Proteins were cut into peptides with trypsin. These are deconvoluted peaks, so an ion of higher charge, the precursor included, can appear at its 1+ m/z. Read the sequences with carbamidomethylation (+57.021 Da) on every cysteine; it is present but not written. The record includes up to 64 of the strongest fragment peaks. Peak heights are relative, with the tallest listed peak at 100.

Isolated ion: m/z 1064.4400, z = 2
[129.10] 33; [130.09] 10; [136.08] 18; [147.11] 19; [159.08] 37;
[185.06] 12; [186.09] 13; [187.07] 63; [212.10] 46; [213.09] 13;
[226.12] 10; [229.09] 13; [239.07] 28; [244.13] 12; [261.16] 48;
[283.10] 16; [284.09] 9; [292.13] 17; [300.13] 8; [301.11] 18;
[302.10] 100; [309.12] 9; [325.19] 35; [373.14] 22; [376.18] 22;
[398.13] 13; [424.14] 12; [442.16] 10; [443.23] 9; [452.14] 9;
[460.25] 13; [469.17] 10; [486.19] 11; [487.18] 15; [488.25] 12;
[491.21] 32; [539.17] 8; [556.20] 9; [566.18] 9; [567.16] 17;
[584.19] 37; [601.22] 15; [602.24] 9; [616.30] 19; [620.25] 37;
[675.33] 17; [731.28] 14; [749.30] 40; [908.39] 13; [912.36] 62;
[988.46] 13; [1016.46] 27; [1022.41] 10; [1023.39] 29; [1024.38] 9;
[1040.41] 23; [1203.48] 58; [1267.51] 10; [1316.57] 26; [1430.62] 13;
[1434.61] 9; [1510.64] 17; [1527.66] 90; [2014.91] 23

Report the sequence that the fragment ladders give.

Precursor at m/z 1064.4400 and 2+, hence neutral mass 2126.865 Da.

y series, C-terminal residue first, counted from water plus a proton (19.018):
y1 147.11: +128.09 = K
y2 261.16: +114.05 = N
y3 376.18: +115.02 = D
y4 491.21: +115.03 = D
y5 620.25: +129.04 = E
y6 749.30: +129.05 = E
y7 912.36: +163.06 = Y
y8 1040.41: +128.05 = Q
y9 1203.48: +163.07 = Y
y10 1316.57: +113.09 = L/I
y11 1430.62: +114.05 = N
y12 1527.66: +97.04 = P
Subtracting the last y ion from MH+: 600.21 = residues not identified by this step

b ladder, starting at 1.007 for a proton, read from the N-terminus:
b? 187.07: +186.06 = tentatively W, or A + D, or E + G, order unknown
b? 302.10: +115.03 = D
b? 373.14: +71.04 = A
b? 487.18: +114.04 = N
b? 601.22: +114.04 = N

The steps fix <186.06>DANNPNLYQYEEDDNK, where a mass stands for residues that they leave open. Mass does not tell L from I, so L stands for either.

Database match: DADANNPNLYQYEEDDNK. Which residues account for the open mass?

Gap 186.06 -> DA (186.064)
Calculated mass 2126.866 Da; observed 2126.865 Da.

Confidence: 0.99
Fragment ions: y1-18 (129.10), y1-17 (130.09), immonium Y (136.08), y1 (147.11), a2 (159.08), internal AN (186.09), b2 (187.07), internal NP (212.10), internal NN (229.09), y2-17 (244.13), y2 (261.16), b3-18 (284.09), internal YQ (292.13), internal ANN (300.13), internal DAN (301.11), b3 (302.10), internal PNL (325.19), b4 (373.14), y3 (376.18), b5-18 (469.17), b5 (487.18), internal PNLY (488.25), y4 (491.21), b6-17 (584.19), b6 (601.22), y9^2+ (602.24), internal PNLYQ (616.30), y5 (620.25), y6 (749.30), y7 (912.36), y8-18 (1022.41), y8-17 (1023.39), y8-17 13C (1024.38), y8 (1040.41), y9 (1203.48), y10 (1316.57), y11 (1430.62), y12-17 (1510.64), y12 (1527.66)